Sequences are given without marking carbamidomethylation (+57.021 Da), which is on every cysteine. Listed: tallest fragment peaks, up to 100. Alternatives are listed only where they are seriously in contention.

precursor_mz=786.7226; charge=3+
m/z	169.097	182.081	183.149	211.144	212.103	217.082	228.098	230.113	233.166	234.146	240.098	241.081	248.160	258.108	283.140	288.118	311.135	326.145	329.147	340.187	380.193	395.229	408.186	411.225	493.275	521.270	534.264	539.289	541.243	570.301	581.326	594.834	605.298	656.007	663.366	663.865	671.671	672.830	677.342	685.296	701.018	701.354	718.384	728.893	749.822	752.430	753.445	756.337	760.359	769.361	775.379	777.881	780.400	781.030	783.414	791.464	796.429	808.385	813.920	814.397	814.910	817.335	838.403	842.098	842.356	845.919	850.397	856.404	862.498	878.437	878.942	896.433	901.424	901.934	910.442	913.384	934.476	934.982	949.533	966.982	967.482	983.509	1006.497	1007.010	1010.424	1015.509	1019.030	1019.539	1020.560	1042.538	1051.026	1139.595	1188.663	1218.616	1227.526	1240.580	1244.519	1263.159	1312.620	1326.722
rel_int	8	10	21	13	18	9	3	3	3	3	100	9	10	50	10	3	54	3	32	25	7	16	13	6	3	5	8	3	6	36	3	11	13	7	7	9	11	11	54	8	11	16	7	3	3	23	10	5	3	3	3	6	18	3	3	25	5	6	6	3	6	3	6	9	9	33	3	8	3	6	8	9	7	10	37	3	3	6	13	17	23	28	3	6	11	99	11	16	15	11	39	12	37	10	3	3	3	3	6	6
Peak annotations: 248.160: y2+ +TK; 395.229: y3+ +F; 581.326: y5+ +SV; 791.464: y7+ +PL; 862.498: y8+ +A; 949.533: y9+ +S; 1020.560: y10+ +A; 1188.663: y12+ +PA; 594.834: y12++; 663.366: y13++ +H; 780.400: y15++ +SM[Oxidation]; 845.919: y16++ +M; 910.442: y17++ +E; 966.982: y18++ +L; 1015.509: y19++ +P; 677.342: y19+++; 1051.026: y20++ +A; 701.018: y20+++; 258.108: b2+ +EQ; 329.147: b3+ +A; 539.289: b5+ +PL; 813.920: y16-CH4SO++; 878.437: y17-CH4SO++; 901.424: y17-H2O++; 901.934: y17-NH3++; 934.982: y18-CH4SO++; 983.509: y19-CH4SO++; 1006.497: y19-H2O++; 1007.010: y19-NH3++; 1019.030: y20-CH4SO++; 240.098: b2-H2O+; 241.081: b2-NH3+; 311.135: b3-H2O+; 408.186: b4-H2O+; 521.270: b5-H2O+; 230.113: a2+; 169.097: internal AP; 183.149: internal PL-CO; 211.144: internal PL; 340.187: internal PLE; 411.225: internal APLE; 663.865: y13++ isotope; 701.354: y20+++ isotope; 878.942: y17-CH4SO++ isotope; 967.482: y18++ isotope; 1019.539: y20-CH4SO++ isotope
Top hit: EQAPLEMSM[Oxidation]HPAASAPLSVFTK
Reliability: 98%
Alternative assignments: n/a
Modified residues: oxidation on M9 | Chemical formula: C103H164N26O33S2 | Calculated mass: 2357.1396 Da | Error: +2.7 ppm | Intensity explained: 71% | Bonds covered: 15 of 21 | Species: Homo sapiens | Measured neutral mass: 2357.146 Da

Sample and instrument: The sample was taken from Homo sapiens. Recorded for this sample: strain: U2OS; treatment: hydroxyurea; time: 24 h; extract: His10-SUMO-2 conjugate purification (denaturing). The protease here was trypsin. Acquired with HCD fragmentation.